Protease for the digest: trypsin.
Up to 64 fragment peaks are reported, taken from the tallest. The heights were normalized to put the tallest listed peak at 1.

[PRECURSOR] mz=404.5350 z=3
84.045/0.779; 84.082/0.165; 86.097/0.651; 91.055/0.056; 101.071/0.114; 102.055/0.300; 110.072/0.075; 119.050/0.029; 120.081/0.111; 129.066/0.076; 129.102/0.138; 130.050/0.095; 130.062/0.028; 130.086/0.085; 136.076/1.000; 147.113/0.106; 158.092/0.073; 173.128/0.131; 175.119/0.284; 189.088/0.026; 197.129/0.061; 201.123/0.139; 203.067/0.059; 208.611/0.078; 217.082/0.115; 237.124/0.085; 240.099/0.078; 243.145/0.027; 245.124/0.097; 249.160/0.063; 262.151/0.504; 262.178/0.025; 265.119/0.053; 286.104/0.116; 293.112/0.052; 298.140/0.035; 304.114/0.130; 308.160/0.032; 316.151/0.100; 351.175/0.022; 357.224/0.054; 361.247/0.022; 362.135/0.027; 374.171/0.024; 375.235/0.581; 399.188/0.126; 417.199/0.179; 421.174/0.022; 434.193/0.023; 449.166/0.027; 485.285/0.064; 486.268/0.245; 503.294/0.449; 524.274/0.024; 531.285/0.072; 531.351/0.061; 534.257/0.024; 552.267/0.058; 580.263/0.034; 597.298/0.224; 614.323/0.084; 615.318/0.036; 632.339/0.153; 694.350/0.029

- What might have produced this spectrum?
  LSDTYEQLSR (confidence 99%)

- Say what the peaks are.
  84.045 (immonium E-H2O) | 86.097 (immonium L/I) | 101.071 (immonium Q) | 102.055 (immonium E) | 136.076 (immonium Y) | 158.092 (y1-NH3) | 173.128 (a2) | 175.119 (y1) | 189.088 (int DT-CO) | 201.123 (b2) | 203.067 (int SD) | 217.082 (int DT) | 237.124 (int TY-CO) | 243.145 (y4-H2O++) | 245.124 (y2-NH3) | 262.151 (y2) | 265.119 (int TY) | 286.104 (int SDT-H2O) | 293.112 (int YE) | 298.140 (b3-H2O) | 304.114 (int SDT) | 308.160 (y5-NH3++) | 316.151 (b3) | 357.224 (y3-H2O) | 375.235 (y3) | 399.188 (b4-H2O) | 417.199 (b4) | 421.174 (int YEQ) | 485.285 (y4-H2O) | 486.268 (y4-NH3) | 503.294 (y4) | 534.257 (int YEQL) | 552.267 (a5) | 580.263 (b5) | 614.323 (y5-H2O) | 632.339 (y5)